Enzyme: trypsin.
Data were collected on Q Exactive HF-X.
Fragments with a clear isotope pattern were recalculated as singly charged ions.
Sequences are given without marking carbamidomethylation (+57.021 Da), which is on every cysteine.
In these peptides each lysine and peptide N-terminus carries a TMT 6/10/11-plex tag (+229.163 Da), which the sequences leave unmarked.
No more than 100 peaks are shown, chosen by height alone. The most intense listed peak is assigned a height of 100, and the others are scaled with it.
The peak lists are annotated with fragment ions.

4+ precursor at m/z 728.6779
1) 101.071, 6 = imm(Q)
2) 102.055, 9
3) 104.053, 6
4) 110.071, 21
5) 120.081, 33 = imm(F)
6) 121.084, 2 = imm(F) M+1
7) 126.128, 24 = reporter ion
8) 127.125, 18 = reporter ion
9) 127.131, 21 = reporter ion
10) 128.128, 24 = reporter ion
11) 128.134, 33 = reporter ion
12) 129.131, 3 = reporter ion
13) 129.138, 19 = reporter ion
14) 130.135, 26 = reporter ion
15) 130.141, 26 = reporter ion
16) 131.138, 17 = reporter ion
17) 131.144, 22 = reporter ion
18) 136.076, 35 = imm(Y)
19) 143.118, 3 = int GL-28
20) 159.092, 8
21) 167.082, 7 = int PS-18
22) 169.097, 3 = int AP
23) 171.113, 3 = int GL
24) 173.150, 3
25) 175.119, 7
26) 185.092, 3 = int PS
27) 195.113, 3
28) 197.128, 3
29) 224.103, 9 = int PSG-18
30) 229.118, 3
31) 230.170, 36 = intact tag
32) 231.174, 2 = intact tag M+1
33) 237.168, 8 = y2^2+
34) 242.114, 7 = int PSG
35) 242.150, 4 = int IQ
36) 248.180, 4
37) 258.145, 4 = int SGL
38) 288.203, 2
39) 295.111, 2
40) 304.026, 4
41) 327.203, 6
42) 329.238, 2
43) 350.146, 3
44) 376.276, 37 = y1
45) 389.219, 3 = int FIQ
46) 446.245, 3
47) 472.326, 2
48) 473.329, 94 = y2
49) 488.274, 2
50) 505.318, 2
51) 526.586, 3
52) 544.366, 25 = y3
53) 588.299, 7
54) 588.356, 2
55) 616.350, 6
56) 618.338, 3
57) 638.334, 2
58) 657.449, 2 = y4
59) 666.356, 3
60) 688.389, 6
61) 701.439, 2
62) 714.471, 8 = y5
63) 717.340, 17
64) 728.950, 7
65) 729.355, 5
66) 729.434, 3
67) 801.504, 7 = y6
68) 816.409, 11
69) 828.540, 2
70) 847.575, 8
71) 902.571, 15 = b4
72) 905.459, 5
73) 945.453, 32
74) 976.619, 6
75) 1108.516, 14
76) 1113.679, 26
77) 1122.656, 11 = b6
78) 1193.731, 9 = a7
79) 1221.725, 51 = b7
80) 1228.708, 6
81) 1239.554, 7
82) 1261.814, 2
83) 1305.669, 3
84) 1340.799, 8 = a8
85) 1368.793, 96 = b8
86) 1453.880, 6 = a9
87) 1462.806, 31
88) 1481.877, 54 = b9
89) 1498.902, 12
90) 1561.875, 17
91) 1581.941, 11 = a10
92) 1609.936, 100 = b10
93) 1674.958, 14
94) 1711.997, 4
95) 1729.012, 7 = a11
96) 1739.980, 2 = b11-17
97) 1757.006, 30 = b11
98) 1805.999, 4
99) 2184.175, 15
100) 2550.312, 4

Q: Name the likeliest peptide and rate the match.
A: SIKDYGVFIQFPSGLSGLAPK
Posterior probability: 99%

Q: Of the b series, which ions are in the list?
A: b4, b6, b7, b8, b9, b10 and b11.

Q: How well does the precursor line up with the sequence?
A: Error in ppm: -0.1 (calculated m/z 728.6780).

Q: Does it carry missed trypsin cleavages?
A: The count is 1, after K3.